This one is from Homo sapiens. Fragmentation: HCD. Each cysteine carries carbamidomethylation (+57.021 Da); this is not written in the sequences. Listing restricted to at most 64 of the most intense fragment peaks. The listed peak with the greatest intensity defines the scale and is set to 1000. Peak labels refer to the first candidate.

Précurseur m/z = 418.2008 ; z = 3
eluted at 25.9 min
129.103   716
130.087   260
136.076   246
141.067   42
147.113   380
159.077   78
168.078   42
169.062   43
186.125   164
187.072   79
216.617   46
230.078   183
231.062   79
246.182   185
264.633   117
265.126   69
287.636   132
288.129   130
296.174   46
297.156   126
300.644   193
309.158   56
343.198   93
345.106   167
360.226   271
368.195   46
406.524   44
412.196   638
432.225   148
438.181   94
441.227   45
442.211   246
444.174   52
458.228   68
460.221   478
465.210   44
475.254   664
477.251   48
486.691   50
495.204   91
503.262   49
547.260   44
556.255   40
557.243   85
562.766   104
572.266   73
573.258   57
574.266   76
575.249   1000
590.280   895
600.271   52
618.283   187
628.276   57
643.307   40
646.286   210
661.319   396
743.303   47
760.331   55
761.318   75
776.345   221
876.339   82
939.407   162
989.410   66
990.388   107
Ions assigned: {"y1": 147.113, "y2": 246.182, "y3": 360.226, "y4": 475.254, "y5": 590.280, "y6": 661.319, "y7": 776.345, "y8": 939.407, "y10++": 562.766, "b4": 477.251, "y1-H2O": 129.103, "y1-NH3": 130.087, "y3-NH3": 343.198, "y4-NH3": 458.228, "y5-H2O": 572.266, "y5-NH3": 573.258, "y6-H2O": 643.307, "b2-H2O": 168.078, "b2-NH3": 169.062, "b3-H2O": 296.174, "b3-NH3": 297.156, "b4-NH3": 460.221, "b5-H2O": 574.266, "b5-NH3": 575.249, "b5-H2O++": 287.636, "b5-NH3++": 288.129, "b6-NH3": 646.286, "b7-H2O": 760.331, "b7-NH3": 761.318, "b8-NH3": 876.339, "b8-H2O++": 438.181, "b9-H2O": 989.410, "b9-NH3": 990.388, "b9-H2O++": 495.204, "parent-H2O+++": 412.196, "int(DA-CO)": 159.077, "int(GK)": 186.125, "int(DA)": 187.072, "int(DN)": 230.078, "int(DD)": 231.062, "int(DDN)": 345.106, "int(DDNV)": 444.174, "imm. Y": 136.076}
Top candidate: QGKYDADDNVK (confidence 99%)
Monoisotopic mass: 1251.5731 Da
Mass error: +5.9 ppm
Bonds covered: 9 of 10
Measured neutral mass: 1251.581 Da